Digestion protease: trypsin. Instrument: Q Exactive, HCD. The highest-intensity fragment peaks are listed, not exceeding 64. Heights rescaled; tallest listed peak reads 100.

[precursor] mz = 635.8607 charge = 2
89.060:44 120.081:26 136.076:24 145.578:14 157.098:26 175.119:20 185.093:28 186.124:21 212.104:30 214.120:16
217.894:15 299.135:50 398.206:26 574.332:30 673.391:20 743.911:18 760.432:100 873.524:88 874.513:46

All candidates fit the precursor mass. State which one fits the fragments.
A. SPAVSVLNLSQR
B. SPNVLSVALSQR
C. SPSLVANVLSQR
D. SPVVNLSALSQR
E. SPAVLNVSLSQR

B, peptide SPNVLSVALSQR.

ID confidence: very strong, 99%
Peak labels: 157.098 a2, 175.119 y1, 185.093 b2, 186.124 int NV-CO, 212.104 int PN, 214.120 int NV, 299.135 b3, 398.206 b4, 574.332 y5, 673.391 y6, 760.432 y7, 873.524 y8